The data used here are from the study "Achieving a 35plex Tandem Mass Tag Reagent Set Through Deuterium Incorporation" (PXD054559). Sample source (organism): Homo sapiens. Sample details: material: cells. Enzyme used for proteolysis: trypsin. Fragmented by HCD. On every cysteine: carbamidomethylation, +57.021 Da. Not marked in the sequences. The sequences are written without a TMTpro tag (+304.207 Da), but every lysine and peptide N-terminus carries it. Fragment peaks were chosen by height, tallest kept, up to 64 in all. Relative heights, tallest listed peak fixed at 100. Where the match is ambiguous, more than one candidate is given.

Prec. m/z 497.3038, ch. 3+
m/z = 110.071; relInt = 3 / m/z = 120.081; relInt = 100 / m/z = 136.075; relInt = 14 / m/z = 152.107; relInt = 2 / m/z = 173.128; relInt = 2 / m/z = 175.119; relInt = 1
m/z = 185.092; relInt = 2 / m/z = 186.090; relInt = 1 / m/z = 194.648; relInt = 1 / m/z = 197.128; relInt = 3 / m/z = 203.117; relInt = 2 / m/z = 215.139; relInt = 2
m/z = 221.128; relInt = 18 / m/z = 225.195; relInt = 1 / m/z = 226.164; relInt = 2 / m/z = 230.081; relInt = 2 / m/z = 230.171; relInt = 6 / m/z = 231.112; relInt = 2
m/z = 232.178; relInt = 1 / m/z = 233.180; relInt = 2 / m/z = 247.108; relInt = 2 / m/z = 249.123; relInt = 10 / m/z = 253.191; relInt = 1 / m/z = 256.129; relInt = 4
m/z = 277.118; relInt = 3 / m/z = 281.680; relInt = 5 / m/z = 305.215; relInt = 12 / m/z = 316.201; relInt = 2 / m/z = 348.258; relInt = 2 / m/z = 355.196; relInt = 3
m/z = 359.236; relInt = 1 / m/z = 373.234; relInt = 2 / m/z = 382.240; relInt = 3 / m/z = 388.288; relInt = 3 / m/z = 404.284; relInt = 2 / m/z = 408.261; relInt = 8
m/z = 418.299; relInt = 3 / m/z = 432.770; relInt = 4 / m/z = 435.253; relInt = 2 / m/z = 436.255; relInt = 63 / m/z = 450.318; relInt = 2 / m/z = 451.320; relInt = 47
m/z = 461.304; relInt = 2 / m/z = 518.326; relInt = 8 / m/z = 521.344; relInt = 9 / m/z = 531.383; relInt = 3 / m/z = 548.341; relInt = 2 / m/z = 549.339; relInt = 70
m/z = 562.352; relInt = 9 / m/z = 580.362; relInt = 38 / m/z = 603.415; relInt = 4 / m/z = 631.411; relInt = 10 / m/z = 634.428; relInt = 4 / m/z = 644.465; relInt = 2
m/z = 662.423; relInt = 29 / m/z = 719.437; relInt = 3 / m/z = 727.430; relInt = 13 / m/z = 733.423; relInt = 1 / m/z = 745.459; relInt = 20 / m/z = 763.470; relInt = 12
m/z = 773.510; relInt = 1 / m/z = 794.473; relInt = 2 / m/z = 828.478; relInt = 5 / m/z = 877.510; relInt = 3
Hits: {"MILTFEK": 0.99}
Chemical formula: C57[13C]14H118N10[15N]4O17S
Calculated mass: 1488.8871 Da
Intensity explained: 80%
Cleavages seen: 6 of 6
Protein's organism: Homo sapiens
Peaks accounted for: 120.081 (Imm-F), 197.128 (internal-LT-H2O), 215.139 (internal-LT), 221.128 (internal-TF-CO), 226.164 (y(1)(2+)), 231.112 (internal-TF-H2O), 249.123 (internal-TF), 277.118 (internal-FE), 281.680 (y(2)-H2O(2+)), 305.215 (whole tag), 408.261 (a(1)), 436.255 (b(1)), 451.320 (y(1)), 521.344 (a(2)), 549.339 (b(2)), 562.352 (y(2)-H2O), 580.362 (y(2)), 634.428 (a(3)), 662.423 (b(3)), 727.430 (y(3)), 745.459 (b(4)-H2O), 763.470 (b(4)), 828.478 (y(4))